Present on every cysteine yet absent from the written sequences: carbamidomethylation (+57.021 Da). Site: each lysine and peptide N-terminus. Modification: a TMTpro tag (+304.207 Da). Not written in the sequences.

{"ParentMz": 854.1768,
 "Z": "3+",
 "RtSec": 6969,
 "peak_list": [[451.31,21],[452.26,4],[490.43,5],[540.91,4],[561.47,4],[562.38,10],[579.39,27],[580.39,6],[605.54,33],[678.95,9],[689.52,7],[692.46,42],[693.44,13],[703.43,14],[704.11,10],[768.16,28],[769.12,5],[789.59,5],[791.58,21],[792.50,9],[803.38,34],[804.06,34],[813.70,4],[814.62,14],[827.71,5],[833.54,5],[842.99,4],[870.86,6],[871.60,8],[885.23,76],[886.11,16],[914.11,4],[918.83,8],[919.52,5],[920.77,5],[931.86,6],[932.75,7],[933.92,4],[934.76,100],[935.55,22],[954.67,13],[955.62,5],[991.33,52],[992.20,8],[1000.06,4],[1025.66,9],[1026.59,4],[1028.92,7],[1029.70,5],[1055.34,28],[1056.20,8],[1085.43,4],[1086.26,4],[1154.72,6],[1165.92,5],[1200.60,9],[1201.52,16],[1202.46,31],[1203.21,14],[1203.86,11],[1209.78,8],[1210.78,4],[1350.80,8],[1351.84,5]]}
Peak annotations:
ion	m/z
y1+	451.31
y2+	579.39
y3+	692.46
y4+	791.58
y5+	954.67
y6+	1025.66
y7+	1154.72
y9+	1350.80
b3++	490.43
b4++	540.91
b5+	1209.78
b5++	605.54
b7++	703.43
b8++	768.16
b9++	803.38
b10++	885.23
b11++	934.76
b12++	991.33
b13++	1055.34
y2-H2O+	561.47
y2-NH3+	562.38
b2-NH3+	833.54
y1+ isotope	452.26
y2+ isotope	580.39
y3+ isotope	693.44
y4+ isotope	792.50
y5+ isotope	955.62
y6+ isotope	1026.59
b5+ isotope	1210.78
y9+ isotope	1351.84
Rank 1: LKETEPVEAYVIQK with an M+1 precursor - 90%
Modified residues: only the fixed ones | Calculated mass: 2558.5141 Da | Matched intensity: 66% | Species: Homo sapiens | Precursor neutral mass: 2559.509 Da (M+1 peak) | Order taken from the database: L1-E3, P6-V7

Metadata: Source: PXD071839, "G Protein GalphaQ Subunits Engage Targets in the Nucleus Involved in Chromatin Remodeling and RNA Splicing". The biological source of the sample is Homo sapiens. Recorded for this sample: strain: HEK293A; material: cells; extract: streptavidin pulldown of biotinylated proteins; multiplexed conditions: Galphaq(Q209L)-TurboID, Galphaq(wild type)-TurboID, TurboID-CaaX control. Protease used: trypsin. Recorded with CID fragmentation (instrument: Orbitrap Fusion). Fragment masses are of low resolution, good to about 0.5 m/z.